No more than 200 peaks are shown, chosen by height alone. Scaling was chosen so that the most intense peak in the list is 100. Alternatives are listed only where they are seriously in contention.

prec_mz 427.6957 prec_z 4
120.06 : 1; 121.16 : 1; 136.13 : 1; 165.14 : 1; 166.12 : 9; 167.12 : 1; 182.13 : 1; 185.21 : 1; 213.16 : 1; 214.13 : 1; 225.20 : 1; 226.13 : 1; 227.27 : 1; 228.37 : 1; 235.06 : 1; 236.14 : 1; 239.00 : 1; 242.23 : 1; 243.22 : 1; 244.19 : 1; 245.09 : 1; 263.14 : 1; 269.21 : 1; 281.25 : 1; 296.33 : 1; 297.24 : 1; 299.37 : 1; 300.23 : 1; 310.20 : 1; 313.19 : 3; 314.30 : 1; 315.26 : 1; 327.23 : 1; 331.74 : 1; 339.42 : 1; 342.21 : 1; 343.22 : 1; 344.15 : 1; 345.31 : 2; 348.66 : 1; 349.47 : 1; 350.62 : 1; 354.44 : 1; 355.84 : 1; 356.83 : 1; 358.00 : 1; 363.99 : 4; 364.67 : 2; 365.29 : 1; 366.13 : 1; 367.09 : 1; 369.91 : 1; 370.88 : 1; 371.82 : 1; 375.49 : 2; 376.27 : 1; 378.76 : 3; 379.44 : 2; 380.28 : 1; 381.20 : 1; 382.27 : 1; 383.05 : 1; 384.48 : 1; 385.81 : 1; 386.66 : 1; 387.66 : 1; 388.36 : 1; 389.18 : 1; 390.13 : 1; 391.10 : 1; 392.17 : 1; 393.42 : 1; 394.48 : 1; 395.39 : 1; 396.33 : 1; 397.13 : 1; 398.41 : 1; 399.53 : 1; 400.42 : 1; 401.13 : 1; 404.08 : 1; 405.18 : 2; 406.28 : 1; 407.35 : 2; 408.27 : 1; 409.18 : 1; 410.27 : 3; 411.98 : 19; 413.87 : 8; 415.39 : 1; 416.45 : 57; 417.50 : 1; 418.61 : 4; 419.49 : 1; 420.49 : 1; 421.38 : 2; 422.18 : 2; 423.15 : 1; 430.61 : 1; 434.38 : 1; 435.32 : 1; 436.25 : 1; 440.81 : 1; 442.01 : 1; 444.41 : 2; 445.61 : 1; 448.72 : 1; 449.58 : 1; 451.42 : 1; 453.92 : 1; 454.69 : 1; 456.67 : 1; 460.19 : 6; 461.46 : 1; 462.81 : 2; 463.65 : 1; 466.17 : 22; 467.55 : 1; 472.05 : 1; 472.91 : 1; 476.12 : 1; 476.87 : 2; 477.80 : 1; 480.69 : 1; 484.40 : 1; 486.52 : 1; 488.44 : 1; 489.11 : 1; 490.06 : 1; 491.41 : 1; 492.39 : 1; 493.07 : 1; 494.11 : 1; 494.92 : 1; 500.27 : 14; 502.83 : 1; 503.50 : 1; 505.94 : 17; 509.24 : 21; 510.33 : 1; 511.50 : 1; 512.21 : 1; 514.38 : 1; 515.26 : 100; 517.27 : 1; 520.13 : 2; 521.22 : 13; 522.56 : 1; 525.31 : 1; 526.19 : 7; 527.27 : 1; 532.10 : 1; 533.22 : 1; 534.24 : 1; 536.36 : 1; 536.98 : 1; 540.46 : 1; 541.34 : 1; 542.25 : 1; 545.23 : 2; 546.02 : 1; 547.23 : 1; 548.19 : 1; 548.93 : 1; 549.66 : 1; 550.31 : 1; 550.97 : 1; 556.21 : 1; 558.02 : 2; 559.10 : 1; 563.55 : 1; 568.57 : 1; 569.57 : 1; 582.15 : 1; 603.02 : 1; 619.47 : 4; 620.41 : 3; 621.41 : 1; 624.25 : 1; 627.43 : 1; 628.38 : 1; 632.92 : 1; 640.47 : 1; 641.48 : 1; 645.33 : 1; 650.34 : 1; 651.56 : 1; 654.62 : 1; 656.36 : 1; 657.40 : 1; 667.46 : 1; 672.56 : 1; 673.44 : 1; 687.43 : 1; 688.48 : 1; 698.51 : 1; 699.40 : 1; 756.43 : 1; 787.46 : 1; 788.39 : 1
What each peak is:
y1 166.12
y2 313.19
y8³⁺ 363.99
b6²⁺ 378.76
b3 407.35
b3 M+1 408.27
y3-H2O 410.27
b11³⁺ 466.17
b12-H2O³⁺ 509.24
b12³⁺ 515.26
b5 619.47
Candidate: SRYPDHMKQHDFF
Estimated confidence: secure
Modifications: none
Formula: C77H106N22O21S
Theoretical neutral mass: 1706.7624 Da
Error: -5.1 ppm
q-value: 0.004
From protein: Green fluorescent protein (GFP, P42212)
Protein positions: 72-84
Protein's organism: Aequorea victoria
Residues whose order the peaks leave open: S1-Y3, P4-D5, M7-D11

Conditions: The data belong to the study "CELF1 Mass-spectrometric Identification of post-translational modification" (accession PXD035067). The sample was taken from Homo sapiens. Recorded for this sample: strain: MCF-10A; material: cells, GFP-CELF1 immunoprecipitate gel band; genotype: overexpression of GFP-tagged wild-type CELF1; extract: chymotrypsin digest. enzyme=chymotrypsin. Mass spectrometer Orbitrap Fusion Lumos, fragmentation CID. Expect fragment mass errors of up to 0.5 m/z.